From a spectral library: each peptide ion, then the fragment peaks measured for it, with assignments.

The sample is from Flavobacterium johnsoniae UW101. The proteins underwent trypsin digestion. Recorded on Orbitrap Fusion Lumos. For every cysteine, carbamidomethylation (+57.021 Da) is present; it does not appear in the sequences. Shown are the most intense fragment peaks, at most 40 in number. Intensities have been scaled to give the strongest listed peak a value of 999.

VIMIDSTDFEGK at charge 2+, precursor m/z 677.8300
185.164 (999) [a2] 898.375 (656) [y8] 213.159 (623) [b2] 1142.498 (576) [y10] 783.348 (310) [y7] 1011.457 (270) [y9]
217.136 (230) [int IM-CO] 480.246 (163) [y4] 204.134 (162) [y2] 707.110 (161) 180.101 (151) 245.132 (149) [int IM]
1081.024 (140) 805.398 (139) 615.881 (131) 245.785 (130) 1275.386 (128) 660.860 (124)
621.433 (123) 670.941 (112) 244.069 (109) 129.102 (108) [y1-H2O] 269.665 (105) 275.613 (105)
240.167 (104) 202.751 (99) 141.704 (92) 136.740 (82) 120.622 (80) 120.722 (76)
147.310 (74) 135.079 (73)
Assignment confidence: confident

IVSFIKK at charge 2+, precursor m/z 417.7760
185.165 (999) [a2] 622.392 (790) [y5] 129.102 (607) [y1-H2O] 275.208 (463) [y2] 318.145 (399) 316.166 (371) [int VSF-H2O]
721.461 (295) [y6] 235.108 (291) [int SF] 242.186 (215) [int IK] 120.080 (191) [immonium F] 213.160 (173) [b2] 388.292 (139) [y3]
348.192 (105) [int SFI] 399.203 (105) 207.113 (97) [int SF-CO] 147.113 (96) [y1] 245.092 (85) 334.177 (81) [int VSF]
199.071 (81) 257.197 (74) [y2-H2O] 300.134 (74) 535.360 (72) [y4] 494.296 (50) 703.447 (49) [y6-H2O]
130.086 (46) [y1-NH3] 303.177 (45) 217.082 (44) 217.097 (40) [int SF-H2O] 129.097 (40) 573.288 (38)
551.284 (37) 186.087 (37) 235.119 (35) 318.165 (33) 274.119 (30) 177.103 (29)
559.616 (29) 258.182 (28) [y2-NH3] 829.079 (28) 368.031 (28)
Assignment confidence: confident

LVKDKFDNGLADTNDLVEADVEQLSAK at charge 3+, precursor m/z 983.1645
1089.540 (999) [y10] 1188.606 (641) [y11] 960.500 (581) 185.164 (486) [a2] 305.181 (321) [y3] 889.460 (311) [y8]
675.365 (304) [y6] 418.265 (270) [y4] 774.434 (257) [y7] 331.124 (251) [int DTN] 546.324 (231) [y5] 1071.531 (198) [y10-H2O]
1130.618 (197) [b10] 823.904 (173) [b15(2+)] 213.159 (165) [b2] 229.118 (162) [int DL] 1301.691 (159) [y12] 1201.654 (147) [b11]
415.182 (139) [int VEAD] 918.466 (135) 446.151 (126) [int DTND] 456.281 (121) [b4] 529.298 (117) [y5-NH3] 1017.535 (115) [b9]
1316.681 (99) [b12] 357.176 (99) [int VEQ] 230.077 (97) [int DN] 201.123 (93) [y2-NH3] 343.160 (91) [int NDL] 989.503 (91)
785.367 (90) 517.189 (89) 815.393 (87) [b15-NH3(2+)] 258.108 (85) [int EQ] 656.325 (81) 1113.597 (81) [b10-NH3]
857.934 (81) 846.470 (80) [b7] 1184.631 (77) [b11-NH3] 397.172 (75)
Assignment confidence: confident

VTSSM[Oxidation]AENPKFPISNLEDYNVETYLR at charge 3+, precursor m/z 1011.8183
1301.598 (999) [y10] 1057.529 (876) [y8] 1172.552 (662) [y9] 226.154 (472) [int PK] 1825.894 (440) [y15] 552.314 (410) [y4]
894.465 (407) [y7] 1616.759 (320) [y13 iso1] 780.422 (301) [y6] 183.148 (300) 681.356 (299) [y5] 175.119 (270) [y1]
1615.758 (257) [y13] 1414.679 (246) [y11] 1208.555 (221) [b11] 173.128 (210) [a2] 1284.586 (198) 201.123 (185) [b2]
1528.736 (182) [y12] 183.112 (162) [b2-H2O] 836.343 (157) [b8] 1100.059 (154) 1808.854 (144) [y15-NH3] 1311.576 (144)
1145.566 (134) 1682.429 (119) 270.143 (113) [b3-H2O] 357.175 (108) [b4-H2O] 897.521 (102) 1972.938 (100)
340.196 (90) [int NPK] 451.264 (88) [y3] 200.139 (84) 178.209 (82) 198.516 (81) 171.186 (78)
184.239 (75) 171.546 (68)
Assignment confidence: confident